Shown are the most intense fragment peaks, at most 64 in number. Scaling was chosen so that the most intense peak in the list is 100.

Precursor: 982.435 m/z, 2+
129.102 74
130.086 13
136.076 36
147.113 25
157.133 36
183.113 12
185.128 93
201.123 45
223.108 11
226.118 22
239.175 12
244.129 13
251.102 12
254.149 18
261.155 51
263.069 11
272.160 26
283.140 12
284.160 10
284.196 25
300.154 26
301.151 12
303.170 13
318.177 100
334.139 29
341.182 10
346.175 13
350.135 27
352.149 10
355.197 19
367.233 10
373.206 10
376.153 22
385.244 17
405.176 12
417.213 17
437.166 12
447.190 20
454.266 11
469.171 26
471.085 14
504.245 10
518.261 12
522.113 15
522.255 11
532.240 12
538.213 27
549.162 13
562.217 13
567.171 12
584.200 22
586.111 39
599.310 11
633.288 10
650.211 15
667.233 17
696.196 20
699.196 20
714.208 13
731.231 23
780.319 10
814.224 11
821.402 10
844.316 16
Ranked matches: {"LAVTSYADIADLM[Oxidation]DC[Trioxidation]GNK": 0.90}
Modified residues: oxidation on M13 and trioxidation on C15; Formula: C80H130N20O33S2; Backbone bonds with an ion: 11 of 17; Taxon: Homo sapiens; Measured neutral mass: 1962.855 Da; Stretches of unproven order: L1-A2, S5-D8, I9-D11
Matched peaks:
129.102  y1-H2O
130.086  y1-NH3
136.076  Y immonium
147.113  y1
157.133  a2
183.113  internal VT-H2O
185.128  b2
201.123  internal VT
223.108  internal SY-CO
244.129  y2-NH3
251.102  internal SY
254.149  internal AVT-H2O
261.155  y2
263.069  internal M[Oxidation]D
272.160  internal AVT
284.196  b3
300.154  internal ADI
301.151  y3-NH3
318.177  y3
334.139  internal TSY-H2O
350.135  internal YAD
352.149  internal TSY
367.233  b4-H2O
376.153  internal DLM[Oxidation]
385.244  b4
437.166  internal SYAD
447.190  internal ADLM[Oxidation]
454.266  b5-H2O
469.171  y4
471.085  internal M[Oxidation]DC[Trioxidation]G
567.171  y5-NH3
584.200  y5
667.233  y6-CH4SO
714.208  y6-NH3
731.231  y6
780.319  y7-CH4SO
821.402  b8
844.316  y7

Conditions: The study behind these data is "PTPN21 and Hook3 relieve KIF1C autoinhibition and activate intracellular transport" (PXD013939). Organism(s): Homo sapiens. Conditions of this sample: material: purified recombinant KIF1C-GFP with PTPN21 FERM domain; treatment: PTPN21 FERM domain; salt: 150 mM NaCl. Proteins were subjected to digestion with trypsin. The instrument was Orbitrap Fusion.